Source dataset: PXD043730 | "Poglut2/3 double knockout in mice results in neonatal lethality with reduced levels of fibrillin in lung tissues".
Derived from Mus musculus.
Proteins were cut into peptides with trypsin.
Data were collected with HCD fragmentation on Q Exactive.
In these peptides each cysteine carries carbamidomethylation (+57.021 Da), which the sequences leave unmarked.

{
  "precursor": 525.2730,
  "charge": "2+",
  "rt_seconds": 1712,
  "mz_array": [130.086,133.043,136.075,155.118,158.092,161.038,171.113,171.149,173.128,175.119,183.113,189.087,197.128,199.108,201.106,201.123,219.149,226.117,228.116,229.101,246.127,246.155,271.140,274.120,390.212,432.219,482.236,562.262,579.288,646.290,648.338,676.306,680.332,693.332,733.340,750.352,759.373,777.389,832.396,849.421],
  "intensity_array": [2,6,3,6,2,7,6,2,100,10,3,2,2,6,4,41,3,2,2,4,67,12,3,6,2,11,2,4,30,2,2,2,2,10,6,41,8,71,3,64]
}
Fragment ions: 158.092 is y1-NH3 | 173.128 is a2 | 175.119 is y1 | 183.113 is b2-H2O | 201.123 is b2 | 246.155 is y2 | 271.140 is internal VGN | 432.219 is y4 | 562.262 is y5-NH3 | 579.288 is y5 | 676.306 is y6-NH3 | 693.332 is y6 | 750.352 is y7 | 832.396 is y8-NH3 | 849.421 is y8
Top hit: TVVGNFGEAR, probability 99%
Modifications: none
Chemical formula: C45H72N14O15
Theoretical neutral mass: 1048.5302 Da
Error: +1.2 ppm
Cleavages seen: 7 of 9
Protein: Interleukin-1 receptor-like 1 (Il1rl1, P14719)
Species: Mus musculus
Observed mass: 1048.531 Da
Stretches of unproven order: T1-V2, G7-E8